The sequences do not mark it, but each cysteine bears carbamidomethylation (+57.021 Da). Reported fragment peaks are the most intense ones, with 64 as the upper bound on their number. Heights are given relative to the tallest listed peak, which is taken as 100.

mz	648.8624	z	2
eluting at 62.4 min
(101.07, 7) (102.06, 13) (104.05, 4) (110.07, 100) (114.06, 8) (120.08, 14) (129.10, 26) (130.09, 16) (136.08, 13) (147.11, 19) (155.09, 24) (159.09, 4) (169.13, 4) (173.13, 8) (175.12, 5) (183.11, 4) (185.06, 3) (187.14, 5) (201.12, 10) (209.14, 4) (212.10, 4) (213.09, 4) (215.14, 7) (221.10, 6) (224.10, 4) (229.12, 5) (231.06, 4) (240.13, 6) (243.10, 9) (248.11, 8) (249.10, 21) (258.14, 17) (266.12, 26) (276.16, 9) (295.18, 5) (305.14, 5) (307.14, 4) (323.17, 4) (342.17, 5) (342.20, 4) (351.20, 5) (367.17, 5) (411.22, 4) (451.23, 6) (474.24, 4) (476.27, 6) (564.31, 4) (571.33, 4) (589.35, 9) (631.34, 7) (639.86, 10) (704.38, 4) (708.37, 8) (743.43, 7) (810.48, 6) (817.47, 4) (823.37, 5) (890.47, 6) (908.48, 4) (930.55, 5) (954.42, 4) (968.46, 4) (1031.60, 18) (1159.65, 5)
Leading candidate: HQTLLDLSIEK
Probability correct: 0.99
Modifications: none
Precursor mass error: +1.3 ppm
Explained intensity: 67%
Backbone bonds with an ion: 10 of 10
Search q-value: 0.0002
From protein: Adenosine deaminase (Bm2023, A0A4E9EUF1)
Species: Brugia malayi
Stretches of unproven order: none
Annotated peaks:
  101.07 Q immonium
  102.06 E immonium
  110.07 H immonium
  129.10 y1-18
  130.09 y1-17
  147.11 y1
  173.13 internal-LS-28
  183.11 internal-LS-18
  187.14 internal-TL-28
  201.12 internal-LS
  215.14 internal-TL
  229.12 internal-LD
  248.11 b2-18
  249.10 b2-17
  258.14 y2-18
  266.12 b2
  276.16 y2
  342.20 internal-LLD
  367.17 b3
  476.27 y4
  571.33 y10-18(2+)
  589.35 y5
  639.86 prec-18(2+)
  704.38 y6
  708.37 b6
  817.47 y7
  890.47 b8-18
  908.48 b8
  930.55 y8
  1031.60 y9
  1159.65 y10

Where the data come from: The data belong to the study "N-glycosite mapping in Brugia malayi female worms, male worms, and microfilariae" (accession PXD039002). Source species: Brugia malayi. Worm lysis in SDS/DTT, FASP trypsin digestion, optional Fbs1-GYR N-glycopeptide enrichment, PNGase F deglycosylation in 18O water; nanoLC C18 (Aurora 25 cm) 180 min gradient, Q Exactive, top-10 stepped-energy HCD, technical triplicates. Recorded for this sample: material: microfilariae; time: microfilariae; treatment: PNGase F deglycosylation in 18O water; extract: total tryptic peptides (no enrichment). The enzyme used for digestion was trypsin. For these measurements the instrument was Q Exactive and fragmentation was done by HCD.